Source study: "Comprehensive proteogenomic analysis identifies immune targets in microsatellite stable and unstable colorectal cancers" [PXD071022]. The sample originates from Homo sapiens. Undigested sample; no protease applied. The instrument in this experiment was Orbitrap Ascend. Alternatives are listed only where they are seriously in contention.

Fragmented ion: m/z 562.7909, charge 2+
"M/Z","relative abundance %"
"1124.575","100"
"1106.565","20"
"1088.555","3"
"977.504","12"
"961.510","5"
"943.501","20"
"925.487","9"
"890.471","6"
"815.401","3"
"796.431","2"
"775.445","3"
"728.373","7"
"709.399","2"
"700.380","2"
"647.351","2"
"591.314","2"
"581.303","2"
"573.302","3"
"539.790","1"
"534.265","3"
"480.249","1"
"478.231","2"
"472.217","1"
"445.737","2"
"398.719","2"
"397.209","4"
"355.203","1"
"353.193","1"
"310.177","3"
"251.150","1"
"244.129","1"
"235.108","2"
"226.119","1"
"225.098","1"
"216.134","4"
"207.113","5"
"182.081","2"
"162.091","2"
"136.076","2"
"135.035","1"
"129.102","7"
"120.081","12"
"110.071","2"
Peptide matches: {"FSDKLHSKY": "99%"}
Modifications: none
Monoisotopic mass: 1123.5662 Da
Mass error: +0.9 ppm
Cleavages seen: 8 of 8
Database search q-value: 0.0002
Protein's organism: Homo sapiens
Residues the ladder does not order: none
What each peak is: 110.071 immonium H | 120.081 immonium F | 136.076 immonium Y | 182.081 y1 | 207.113 a2 | 235.108 b2 | 310.177 y2 | 353.193 internal-HSK | 397.209 y3 | 445.737 y7²⁺ | 478.231 b4 | 480.249 y8-H2O²⁺ | 534.265 y4 | 573.302 b5-H2O | 591.314 b5 | 647.351 y5 | 700.380 a6 | 728.373 b6 | 775.445 y6 | 815.401 b7 | 890.471 y7 | 925.487 b8-H2O | 943.501 b8 | 977.504 y8 | 1124.575 prec